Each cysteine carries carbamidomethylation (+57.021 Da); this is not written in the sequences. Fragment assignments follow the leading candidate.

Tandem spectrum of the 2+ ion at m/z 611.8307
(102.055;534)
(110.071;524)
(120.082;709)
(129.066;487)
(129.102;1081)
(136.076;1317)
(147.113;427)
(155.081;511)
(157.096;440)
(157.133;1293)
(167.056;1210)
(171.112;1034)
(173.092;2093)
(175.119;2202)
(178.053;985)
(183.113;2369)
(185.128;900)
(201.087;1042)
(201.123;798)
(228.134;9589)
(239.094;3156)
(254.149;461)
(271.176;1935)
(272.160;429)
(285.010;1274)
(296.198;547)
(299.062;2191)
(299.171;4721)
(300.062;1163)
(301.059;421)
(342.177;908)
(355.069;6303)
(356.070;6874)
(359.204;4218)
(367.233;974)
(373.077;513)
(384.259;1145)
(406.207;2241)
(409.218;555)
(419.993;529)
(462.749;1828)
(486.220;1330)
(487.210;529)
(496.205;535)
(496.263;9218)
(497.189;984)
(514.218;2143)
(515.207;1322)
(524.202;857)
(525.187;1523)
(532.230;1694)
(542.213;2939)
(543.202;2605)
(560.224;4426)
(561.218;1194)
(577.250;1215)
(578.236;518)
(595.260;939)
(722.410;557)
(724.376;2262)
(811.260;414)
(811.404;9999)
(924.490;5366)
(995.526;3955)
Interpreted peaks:
175.119,y1
359.204,y3
496.263,y4
724.376,y6
811.404,y7
406.207,y7(2+)
924.490,y8
462.749,y8(2+)
995.526,y9
129.066,b2
228.134,b3
299.171,b4
342.177,y3-NH3
271.176,a4
129.102,internal-GV-CO
157.096,internal-GV
157.133,internal-AL-CO
171.112,internal-VA
183.113,internal-LS-H2O
185.128,internal-AL
201.123,internal-LS
254.149,internal-ALS-H2O
272.160,internal-ALS
110.071,Imm-H
Putative IDs:
1) AGVALSIDHPSR, 99%
Monoisotopic mass: 1221.6466 Da | Bonds covered: 8 of 11 | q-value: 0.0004 | Measured neutral mass: 1221.647 Da | Residues the ladder does not order: A1-G2, I7-D8, P10-S11

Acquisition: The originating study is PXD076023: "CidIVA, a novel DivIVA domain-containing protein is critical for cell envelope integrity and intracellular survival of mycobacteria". Digested with trypsin. Acquisition details: instrument orbitrap, fragmentation HCD.